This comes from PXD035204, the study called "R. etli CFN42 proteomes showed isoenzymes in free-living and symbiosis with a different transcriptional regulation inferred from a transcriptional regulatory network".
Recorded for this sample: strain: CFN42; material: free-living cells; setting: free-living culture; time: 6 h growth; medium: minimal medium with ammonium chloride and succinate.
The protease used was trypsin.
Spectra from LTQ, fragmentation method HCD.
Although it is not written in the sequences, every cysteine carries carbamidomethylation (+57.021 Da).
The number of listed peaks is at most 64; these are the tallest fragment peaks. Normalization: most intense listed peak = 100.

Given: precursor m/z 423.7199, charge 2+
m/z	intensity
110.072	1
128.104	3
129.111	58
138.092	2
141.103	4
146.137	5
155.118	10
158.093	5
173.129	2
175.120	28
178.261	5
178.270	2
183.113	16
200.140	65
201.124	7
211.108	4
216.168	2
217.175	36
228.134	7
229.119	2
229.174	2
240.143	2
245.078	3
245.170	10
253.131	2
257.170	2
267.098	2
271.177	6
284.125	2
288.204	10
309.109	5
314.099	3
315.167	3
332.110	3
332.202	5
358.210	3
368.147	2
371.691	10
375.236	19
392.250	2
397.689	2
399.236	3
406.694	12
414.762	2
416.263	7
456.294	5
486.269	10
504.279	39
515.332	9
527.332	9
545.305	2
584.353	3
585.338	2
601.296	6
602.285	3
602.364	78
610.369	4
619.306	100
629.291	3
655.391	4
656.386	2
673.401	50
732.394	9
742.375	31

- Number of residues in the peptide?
  Residues: 7.

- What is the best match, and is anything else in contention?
  NLDESIR, confident

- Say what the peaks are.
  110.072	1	unassigned
128.104	3	unassigned
129.111	58	unassigned
138.092	2	unassigned
141.103	4	unassigned
146.137	5	unassigned
155.118	10	unassigned
158.093	5	y1-NH3
173.129	2	internal SI-CO
175.120	28	y1
178.261	5	unassigned
178.270	2	unassigned
183.113	16	internal SI-H2O
200.140	65	a2
201.124	7	internal SI
211.108	4	b2-NH3
216.168	2	unassigned
217.175	36	unassigned
228.134	7	b2
229.119	2	internal LD
229.174	2	unassigned
240.143	2	unassigned
245.078	3	internal DE
245.170	10	unassigned
253.131	2	unassigned
257.170	2	unassigned
267.098	2	unassigned
271.177	6	y2-NH3
284.125	2	unassigned
288.204	10	y2
309.109	5	unassigned
314.099	3	internal DES-H2O
315.167	3	a3
332.110	3	internal DES
332.202	5	unassigned
358.210	3	y3-NH3
368.147	2	unassigned
371.691	10	unassigned
375.236	19	y3
392.250	2	unassigned
397.689	2	unassigned
399.236	3	unassigned
406.694	12	unassigned
414.762	2	unassigned
416.263	7	unassigned
456.294	5	unassigned
486.269	10	y4-H2O
504.279	39	y4
515.332	9	unassigned
527.332	9	unassigned
545.305	2	unassigned
584.353	3	unassigned
585.338	2	unassigned
601.296	6	y5-H2O
602.285	3	y5-NH3
602.364	78	unassigned
610.369	4	unassigned
619.306	100	y5
629.291	3	unassigned
655.391	4	unassigned
656.386	2	unassigned
673.401	50	unassigned
732.394	9	y6
742.375	31	unassigned

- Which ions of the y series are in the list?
  y1, y2, y3, y4, y5 and y6.

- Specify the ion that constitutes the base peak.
  The peak at m/z 619.306 comes from y5, that is, the last 5 residues (DESIR), charge 1+.